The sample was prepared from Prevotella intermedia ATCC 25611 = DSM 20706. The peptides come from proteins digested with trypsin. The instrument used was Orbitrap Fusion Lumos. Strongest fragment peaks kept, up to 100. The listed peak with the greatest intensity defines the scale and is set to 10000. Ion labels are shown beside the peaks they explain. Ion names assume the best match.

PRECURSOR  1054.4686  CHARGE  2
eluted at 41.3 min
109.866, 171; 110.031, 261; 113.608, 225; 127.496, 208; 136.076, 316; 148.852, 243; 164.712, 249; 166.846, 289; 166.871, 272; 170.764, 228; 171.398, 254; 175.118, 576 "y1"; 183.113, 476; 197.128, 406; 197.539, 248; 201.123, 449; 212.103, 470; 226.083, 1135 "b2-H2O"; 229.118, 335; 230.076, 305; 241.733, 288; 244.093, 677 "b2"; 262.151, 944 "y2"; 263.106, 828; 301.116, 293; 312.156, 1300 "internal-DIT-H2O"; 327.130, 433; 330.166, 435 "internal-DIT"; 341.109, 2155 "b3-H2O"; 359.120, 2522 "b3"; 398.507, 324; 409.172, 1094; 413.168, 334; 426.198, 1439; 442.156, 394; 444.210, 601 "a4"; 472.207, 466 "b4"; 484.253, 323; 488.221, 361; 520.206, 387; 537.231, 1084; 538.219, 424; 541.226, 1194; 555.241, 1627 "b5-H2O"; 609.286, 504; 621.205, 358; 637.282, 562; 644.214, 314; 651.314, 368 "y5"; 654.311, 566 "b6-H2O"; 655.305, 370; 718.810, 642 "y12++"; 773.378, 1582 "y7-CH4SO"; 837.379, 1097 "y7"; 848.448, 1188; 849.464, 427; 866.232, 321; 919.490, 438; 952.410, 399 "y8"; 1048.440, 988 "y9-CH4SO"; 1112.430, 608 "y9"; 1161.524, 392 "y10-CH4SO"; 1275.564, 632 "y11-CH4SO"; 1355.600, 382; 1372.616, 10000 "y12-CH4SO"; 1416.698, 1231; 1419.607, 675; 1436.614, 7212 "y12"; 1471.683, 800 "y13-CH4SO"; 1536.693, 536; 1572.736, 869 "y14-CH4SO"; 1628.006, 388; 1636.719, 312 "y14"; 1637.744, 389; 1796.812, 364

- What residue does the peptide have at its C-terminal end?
  Arginine, R.

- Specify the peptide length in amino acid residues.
  Residue count: 18.

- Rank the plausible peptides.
  ENDITVPNIC[+57.0215]DGEM[+15.9949]LESR (near certain)

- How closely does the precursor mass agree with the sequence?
  Theoretical m/z = 1054.4672, thus error = +1.4 ppm.

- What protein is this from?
  AhpC/TSA family antioxidant (CTM62_05560, A0A2D3L6N0), residues 273 to 290 (shared; other genes: 9).

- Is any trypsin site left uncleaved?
  There are none.